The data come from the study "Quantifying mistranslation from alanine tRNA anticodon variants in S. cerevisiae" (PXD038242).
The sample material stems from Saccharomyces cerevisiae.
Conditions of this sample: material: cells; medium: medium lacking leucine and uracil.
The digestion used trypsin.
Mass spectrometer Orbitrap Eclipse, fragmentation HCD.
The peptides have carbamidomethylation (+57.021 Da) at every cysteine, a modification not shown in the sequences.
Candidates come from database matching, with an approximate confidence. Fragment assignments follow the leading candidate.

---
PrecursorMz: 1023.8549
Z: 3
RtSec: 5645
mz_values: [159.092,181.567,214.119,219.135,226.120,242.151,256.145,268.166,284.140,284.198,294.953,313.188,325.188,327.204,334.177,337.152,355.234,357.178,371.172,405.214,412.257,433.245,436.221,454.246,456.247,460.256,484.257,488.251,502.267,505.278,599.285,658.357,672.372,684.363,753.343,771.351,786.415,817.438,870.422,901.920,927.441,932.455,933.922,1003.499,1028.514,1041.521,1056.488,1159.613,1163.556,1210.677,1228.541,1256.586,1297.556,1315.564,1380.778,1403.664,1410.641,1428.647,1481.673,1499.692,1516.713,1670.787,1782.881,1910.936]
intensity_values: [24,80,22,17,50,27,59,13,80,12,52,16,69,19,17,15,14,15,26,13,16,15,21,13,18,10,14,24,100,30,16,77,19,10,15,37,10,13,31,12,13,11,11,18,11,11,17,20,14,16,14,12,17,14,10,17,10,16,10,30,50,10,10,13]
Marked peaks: 219.135 y2, 405.214 y3, 502.267 y4, 672.372 y5, 1159.613 y9, 327.204 b3, 456.247 b4, 771.351 b7, 870.422 b8, 927.441 b9, 1056.488 b10, 1228.541 b12, 1315.564 b13, 1428.647 b14, 1499.692 b15, 1782.881 b17, 1910.936 b18, 484.257 y4-H2O, 753.343 b7-H2O, 1297.556 b13-H2O, 1410.641 b14-H2O, 1481.673 b15-H2O, 325.188 int(PQV), 355.234 int(IAK[+42.0106]), 357.178 int(GK[+42.0106]E), 371.172 int(PWS), 412.257 int(K[+42.0106]LQ), 433.245 int(VYK[+42.0106]), 454.246 int(K[+42.0106]PW), 488.251 int(PQVY), 658.357 int(PQVYK[+42.0106]), 159.092 immonium W
Potential peptides:
1. VGK[+42.0106]EGEEVGEGDSIAK[+42.0106]LQPQVYK[+42.0106]PWSL (0.80)
Observed mass: 3068.543 Da